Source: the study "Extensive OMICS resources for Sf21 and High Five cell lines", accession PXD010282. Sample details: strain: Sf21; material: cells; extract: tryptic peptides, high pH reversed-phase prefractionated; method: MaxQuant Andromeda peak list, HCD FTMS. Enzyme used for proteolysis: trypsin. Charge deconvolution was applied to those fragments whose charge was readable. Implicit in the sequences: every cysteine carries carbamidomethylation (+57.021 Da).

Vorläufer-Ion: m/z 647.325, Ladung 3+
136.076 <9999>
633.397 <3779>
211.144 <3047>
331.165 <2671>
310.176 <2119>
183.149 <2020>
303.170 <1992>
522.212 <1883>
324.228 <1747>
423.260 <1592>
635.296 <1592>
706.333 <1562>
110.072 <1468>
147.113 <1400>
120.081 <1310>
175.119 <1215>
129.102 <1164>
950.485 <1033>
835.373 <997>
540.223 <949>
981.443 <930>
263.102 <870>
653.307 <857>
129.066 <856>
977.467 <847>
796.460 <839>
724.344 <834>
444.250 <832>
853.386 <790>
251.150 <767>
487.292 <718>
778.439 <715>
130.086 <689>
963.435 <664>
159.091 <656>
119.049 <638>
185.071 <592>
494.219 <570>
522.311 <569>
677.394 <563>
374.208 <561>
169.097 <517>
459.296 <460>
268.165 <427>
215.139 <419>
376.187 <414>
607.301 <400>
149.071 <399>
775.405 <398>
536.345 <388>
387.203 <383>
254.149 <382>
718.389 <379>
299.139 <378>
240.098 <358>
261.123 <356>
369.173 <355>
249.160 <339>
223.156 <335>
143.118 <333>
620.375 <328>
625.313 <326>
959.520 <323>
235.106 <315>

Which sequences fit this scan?
ECLHLAEQYYPIIYK (confidence 0.99)

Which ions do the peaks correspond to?
110.072 -> imm. H; 129.102 -> y1-H2O; 130.086 -> y1-NH3; 136.076 -> imm. Y; 147.113 -> y1; 183.149 -> internal-PI-CO; 211.144 -> internal-PI; 223.156 -> internal-LH-CO; 251.150 -> internal-LH; 261.123 -> internal-YP; 310.176 -> y2; 324.228 -> internal-PII; 374.208 -> internal-YPI; 423.260 -> y3; 487.292 -> internal-YPII; 522.212 -> b4-H2O; 536.345 -> y4; 540.223 -> b4; 625.313 -> a5; 633.397 -> y5; 635.296 -> b5-H2O; 653.307 -> b5; 706.333 -> b6-H2O; 724.344 -> b6; 796.460 -> y6; 835.373 -> b7-H2O; 853.386 -> b7; 959.520 -> y7; 963.435 -> b8-H2O; 981.443 -> b8

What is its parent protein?
Pulmonary surfactant-associated protein B (LOC118265213, A0A9R0EA71, Spodoptera frugiperda), residues 451 to 465; the same sequence is also encoded elsewhere (other genes: 1).

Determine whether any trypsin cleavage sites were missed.
No.

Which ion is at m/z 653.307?
Peak m/z 653.307 -> b5: the first 5 residues (ECLHL), charge 1+.

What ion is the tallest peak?
The ion imm. Y gives the peak at m/z 136.076; it corresponds to the immonium ion of tyrosine.